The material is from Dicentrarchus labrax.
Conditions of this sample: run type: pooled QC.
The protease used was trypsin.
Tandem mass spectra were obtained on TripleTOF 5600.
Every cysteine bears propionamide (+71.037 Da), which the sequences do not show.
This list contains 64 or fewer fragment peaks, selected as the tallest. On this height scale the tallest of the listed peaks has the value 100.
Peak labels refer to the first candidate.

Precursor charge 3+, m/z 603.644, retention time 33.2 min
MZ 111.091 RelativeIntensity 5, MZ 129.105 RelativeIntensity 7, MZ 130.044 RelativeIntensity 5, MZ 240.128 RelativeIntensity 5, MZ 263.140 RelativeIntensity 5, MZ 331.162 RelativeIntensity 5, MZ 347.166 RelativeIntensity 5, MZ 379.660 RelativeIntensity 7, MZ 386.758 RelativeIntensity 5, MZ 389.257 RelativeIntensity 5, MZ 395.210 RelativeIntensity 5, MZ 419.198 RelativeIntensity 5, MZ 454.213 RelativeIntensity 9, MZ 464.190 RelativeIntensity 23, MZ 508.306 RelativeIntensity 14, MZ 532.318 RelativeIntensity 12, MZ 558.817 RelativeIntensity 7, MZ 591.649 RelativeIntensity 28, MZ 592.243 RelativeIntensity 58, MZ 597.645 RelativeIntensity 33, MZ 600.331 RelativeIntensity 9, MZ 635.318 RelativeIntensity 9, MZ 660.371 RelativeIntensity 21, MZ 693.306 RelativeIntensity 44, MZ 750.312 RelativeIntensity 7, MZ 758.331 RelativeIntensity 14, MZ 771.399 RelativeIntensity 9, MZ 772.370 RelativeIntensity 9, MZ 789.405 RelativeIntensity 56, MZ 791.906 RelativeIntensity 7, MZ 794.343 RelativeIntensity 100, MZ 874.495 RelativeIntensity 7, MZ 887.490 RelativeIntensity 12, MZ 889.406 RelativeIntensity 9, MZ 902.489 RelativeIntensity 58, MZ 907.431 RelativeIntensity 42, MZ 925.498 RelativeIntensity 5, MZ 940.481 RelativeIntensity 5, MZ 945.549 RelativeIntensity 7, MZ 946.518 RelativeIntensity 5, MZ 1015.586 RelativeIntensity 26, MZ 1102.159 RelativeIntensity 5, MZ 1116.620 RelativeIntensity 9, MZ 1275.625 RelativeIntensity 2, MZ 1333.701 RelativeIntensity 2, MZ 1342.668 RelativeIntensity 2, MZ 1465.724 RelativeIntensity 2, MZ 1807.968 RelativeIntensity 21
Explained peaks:
794.343	y(6)+
907.431	y(7)+
454.213	y(7)++
789.405	b(8)+
902.489	b(9)+
1015.586	b(10)+
395.210	y(3)-H2O+
889.406	y(7)-H2O+
771.399	b(8)-H2O+
874.495	a(9)+
597.645	precursor-H2O+++
Possible sequences:
1. VSPYTLGALIAM(ox)YEHK (60%)
2. something unlisted (40%)
Neutral mass: 1807.910 Da